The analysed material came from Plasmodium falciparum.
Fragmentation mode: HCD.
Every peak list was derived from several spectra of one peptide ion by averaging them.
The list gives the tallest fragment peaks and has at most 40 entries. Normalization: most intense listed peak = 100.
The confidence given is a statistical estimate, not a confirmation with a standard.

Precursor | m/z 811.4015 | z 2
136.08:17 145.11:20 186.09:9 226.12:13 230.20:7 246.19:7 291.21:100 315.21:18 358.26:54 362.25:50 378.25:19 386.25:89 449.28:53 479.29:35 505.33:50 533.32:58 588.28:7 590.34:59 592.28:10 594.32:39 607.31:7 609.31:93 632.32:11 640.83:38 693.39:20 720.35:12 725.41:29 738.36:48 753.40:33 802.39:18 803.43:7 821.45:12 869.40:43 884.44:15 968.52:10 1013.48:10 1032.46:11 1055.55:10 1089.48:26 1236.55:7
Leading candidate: [iTRAQ4plex]-IGAFGYMEC[Carbamidomethyl]SAK[iTRAQ4plex] - 0.99
Molecular formula: C66[13C]6H112N16[15N]2O20S2
Bond coverage: 10 of 11
Order not fixed by the main ion series: I1-G2
Peak identities:
291.21: y1+
609.31: y4+
386.25: b3+
590.34: b5+
533.32: b4+
358.26: a3+
449.28: y3+
505.33: a4+
362.25: y2+
738.36: y5+
869.40: y6+
753.40: b6+
725.41: a6+
1089.48: y8+
145.11: tag ion
315.21: b2+
802.39: parent-H2O++
136.08: imm(Y)
884.44: b7+
720.35: y5-H2O+
1032.46: y7+
1013.48: b8+
592.28: y4-NH3+
230.20: a1+
1236.55: y9+